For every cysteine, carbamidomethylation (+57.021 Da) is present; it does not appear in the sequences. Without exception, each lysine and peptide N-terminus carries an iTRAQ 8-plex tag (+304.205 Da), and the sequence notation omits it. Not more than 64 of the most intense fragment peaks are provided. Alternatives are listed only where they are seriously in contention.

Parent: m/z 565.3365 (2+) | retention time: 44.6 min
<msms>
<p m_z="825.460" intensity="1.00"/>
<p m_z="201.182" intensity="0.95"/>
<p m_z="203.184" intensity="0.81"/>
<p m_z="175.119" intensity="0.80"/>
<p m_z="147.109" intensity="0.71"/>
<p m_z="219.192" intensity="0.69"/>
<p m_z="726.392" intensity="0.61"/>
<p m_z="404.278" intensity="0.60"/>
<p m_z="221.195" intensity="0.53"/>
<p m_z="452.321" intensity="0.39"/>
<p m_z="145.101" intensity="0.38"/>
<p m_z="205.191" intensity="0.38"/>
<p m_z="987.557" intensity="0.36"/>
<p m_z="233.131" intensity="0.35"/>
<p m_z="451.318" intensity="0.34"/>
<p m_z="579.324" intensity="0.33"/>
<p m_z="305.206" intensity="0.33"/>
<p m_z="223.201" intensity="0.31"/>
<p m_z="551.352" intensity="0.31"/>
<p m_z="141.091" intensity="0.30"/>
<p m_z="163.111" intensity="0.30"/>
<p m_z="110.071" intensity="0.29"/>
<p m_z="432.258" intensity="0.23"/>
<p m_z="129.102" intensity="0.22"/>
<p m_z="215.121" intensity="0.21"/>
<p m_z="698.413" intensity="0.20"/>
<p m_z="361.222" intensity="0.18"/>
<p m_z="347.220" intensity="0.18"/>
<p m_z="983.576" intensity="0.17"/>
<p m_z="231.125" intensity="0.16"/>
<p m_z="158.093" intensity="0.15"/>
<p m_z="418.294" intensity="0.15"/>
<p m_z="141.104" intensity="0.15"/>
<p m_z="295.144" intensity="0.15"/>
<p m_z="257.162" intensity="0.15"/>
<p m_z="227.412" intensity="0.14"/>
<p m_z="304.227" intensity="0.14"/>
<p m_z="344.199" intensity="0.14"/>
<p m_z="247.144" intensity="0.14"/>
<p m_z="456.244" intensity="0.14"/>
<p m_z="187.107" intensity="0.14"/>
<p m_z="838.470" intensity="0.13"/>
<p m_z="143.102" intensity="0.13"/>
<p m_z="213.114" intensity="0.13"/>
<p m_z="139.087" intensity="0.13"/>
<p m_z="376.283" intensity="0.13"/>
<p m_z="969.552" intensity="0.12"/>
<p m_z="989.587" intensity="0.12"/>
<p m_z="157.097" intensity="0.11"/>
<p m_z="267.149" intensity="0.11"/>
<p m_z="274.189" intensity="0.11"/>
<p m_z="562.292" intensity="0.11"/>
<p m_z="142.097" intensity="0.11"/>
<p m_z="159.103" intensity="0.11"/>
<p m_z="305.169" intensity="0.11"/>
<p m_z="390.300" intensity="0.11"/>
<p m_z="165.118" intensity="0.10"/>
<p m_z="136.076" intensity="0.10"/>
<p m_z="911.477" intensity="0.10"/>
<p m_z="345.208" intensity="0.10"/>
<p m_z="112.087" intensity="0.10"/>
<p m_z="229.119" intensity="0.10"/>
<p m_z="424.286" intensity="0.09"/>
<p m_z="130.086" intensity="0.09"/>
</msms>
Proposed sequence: VFFASVR
Est. probability: 0.99
PTMs: only the fixed ones
Formula: C47[13C]7H84N13[15N]O12
Calculated monoisotopic mass: 1128.6598 Da
Mass error: -1.2 ppm
Bond coverage: 6 of 6
Observed mass: 1128.658 Da
Interpreted peaks: immonium R-NH3 (112.087) | y1-NH3 (158.093) | y1 (175.119) | y2-NH3 (257.162) | y2 (274.189) | y3-NH3 (344.199) | y3 (361.222) | a1 (376.283) | b1 (404.278) | y4 (432.258) | b2 (551.352) | y5-NH3 (562.292) | y5 (579.324) | b3 (698.413) | y6 (726.392) | b5-H2O (838.470)

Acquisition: The specimen is from Capra hircus. Recorded for this sample: strain: Anhui white goat; material: ovary; itraq mix: prepubertal and pubertal ovaries. Peptides were generated by digestion with trypsin. What were the spectra measured on? Q Exactive HF.